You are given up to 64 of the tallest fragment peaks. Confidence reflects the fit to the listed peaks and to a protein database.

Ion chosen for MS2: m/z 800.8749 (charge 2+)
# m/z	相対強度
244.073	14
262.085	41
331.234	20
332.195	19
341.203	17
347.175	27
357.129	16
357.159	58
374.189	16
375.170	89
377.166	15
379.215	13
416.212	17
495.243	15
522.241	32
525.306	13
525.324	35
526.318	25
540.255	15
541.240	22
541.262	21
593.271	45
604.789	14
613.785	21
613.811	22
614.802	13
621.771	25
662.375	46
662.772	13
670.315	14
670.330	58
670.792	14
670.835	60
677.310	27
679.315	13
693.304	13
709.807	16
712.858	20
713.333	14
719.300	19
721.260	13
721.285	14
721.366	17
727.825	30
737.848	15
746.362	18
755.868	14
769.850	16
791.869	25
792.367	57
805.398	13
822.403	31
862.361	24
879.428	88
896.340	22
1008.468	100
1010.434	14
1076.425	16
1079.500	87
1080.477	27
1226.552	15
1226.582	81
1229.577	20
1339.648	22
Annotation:
- b2-H2O, 244.073
- b2, 262.085
- y3, 331.234
- int IFA, 332.195
- a3, 347.175
- b3-H2O, 357.159
- b3, 375.170
- b4, 522.241
- y5, 525.306
- y10^2+, 540.255
- b5, 593.271
- y11-H2O^2+, 604.789
- y11^2+, 613.785
- y6, 662.375
- y12^2+, 670.330
- y12^2+ isotope, 670.835
- b13^2+, 727.825
- parent-H2O^2+, 791.869
- parent-NH3^2+, 792.367
- y7, 822.403
- y8, 879.428
- y9, 1008.468
- b9, 1076.425
- y10, 1079.500
- y11, 1226.582
- y12, 1339.648
Suggested sequence: C(cam)TIFAEGC(cam)HGHLAK
Match probability: 0.99
Modified residues: carbamidomethylation on C1 and carbamidomethylation on C8
Theoretical neutral mass: 1599.7286 Da
Precursor error: +4.1 ppm
Explained intensity: 62%
Bonds covered: 10 of 13
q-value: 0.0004
Precursor neutral mass: 1599.735 Da

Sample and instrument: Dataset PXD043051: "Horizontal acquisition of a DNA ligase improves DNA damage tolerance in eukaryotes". Material from Adineta vaga was analysed. Sample conditions: material: whole animal soluble protein extract. Proteins were cut into peptides with trypsin. Spectra from timsTOF Pro.